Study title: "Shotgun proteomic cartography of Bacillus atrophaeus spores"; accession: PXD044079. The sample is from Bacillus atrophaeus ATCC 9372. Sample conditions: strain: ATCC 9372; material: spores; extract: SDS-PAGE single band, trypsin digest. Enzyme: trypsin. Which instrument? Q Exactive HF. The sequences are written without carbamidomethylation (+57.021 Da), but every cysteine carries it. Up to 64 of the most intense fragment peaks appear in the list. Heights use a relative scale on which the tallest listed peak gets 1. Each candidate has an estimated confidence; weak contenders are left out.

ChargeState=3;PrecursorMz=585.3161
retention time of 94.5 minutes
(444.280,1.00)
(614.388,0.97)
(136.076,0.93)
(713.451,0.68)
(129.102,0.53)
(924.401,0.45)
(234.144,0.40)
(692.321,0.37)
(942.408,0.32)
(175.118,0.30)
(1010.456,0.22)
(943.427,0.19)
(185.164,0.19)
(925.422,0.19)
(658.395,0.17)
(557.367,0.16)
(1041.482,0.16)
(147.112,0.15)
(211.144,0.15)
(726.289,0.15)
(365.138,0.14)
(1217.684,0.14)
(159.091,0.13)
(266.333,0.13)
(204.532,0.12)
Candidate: KIDGDYYSVVGLPISK
Reliability: confident
Modified residues: none; Calculated mass: 1752.9298 Da; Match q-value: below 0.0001; Protein: dTTP/UTP pyrophosphatase (BATR1942_11790, A0ABM5LZD6); Position in protein: 162-177; Precursor neutral mass: 1752.926 Da; Order taken from the database: K1-Y6, Y7-S8, P13-I14
Fragment matches:
  129.102 y1-H2O
  136.076 immonium Y
  147.112 y1
  211.144 int. LP
  234.144 y2
  444.280 y4
  557.367 y5
  614.388 y6
  692.321 b6
  713.451 y7
  924.401 b8-H2O
  942.408 b8
  1041.482 b9